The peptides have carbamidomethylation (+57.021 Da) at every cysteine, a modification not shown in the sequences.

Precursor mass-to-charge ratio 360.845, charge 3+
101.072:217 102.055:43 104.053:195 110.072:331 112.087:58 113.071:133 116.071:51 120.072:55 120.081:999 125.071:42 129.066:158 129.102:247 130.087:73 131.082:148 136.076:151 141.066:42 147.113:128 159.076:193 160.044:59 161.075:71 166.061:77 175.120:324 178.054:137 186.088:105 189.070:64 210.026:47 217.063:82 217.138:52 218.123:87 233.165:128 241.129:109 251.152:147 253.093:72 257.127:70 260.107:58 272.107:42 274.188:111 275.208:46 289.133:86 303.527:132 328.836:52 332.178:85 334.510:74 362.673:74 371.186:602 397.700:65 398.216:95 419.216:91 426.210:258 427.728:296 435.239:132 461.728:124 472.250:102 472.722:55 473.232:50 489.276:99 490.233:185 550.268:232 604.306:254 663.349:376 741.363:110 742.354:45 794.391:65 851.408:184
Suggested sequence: TGAGMLDCKK 0.99
Mods: only the fixed ones
Molecular formula: C43H77N13O15S2
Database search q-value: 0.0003
Protein match: Elongation factor Ts (tsf, A0ABT6TH80)
Protein positions: 15-24
Residues the ladder does not order: none
Marked peaks:
* 104.053 = immonium M
* 129.102 = y1-H2O
* 130.087 = y1-NH3
* 131.082 = a2
* 141.066 = b2-H2O
* 147.113 = y1
* 159.076 = b2
* 186.088 = int(GAG)
* 218.123 = y3^2
* 260.107 = int(AGM)
* 275.208 = y2
* 332.178 = y5^2
* 397.700 = y6^2
* 426.210 = y7^2
* 435.239 = y3
* 461.728 = y8^2
* 490.233 = y9^2
* 550.268 = y4
* 663.349 = y5
* 794.391 = y6
* 851.408 = y7

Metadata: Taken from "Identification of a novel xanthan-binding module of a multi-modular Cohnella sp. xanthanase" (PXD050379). The material is from Cohnella sp. A xanthan-degrading Cohnella sp. isolate from spoiled food thickener was grown on LB, glucose mineral medium or xanthan mineral medium. Culture supernatant secretomes (three biological replicates per medium) were compared by label-free proteomics to find xanthan-induced enzymes, leading to the xanthanase CspXan9 and its novel CBM66 xanthan-binding module. The protein sample was treated with trypsin for digestion. These are HCD spectra acquired on Q Exactive HF.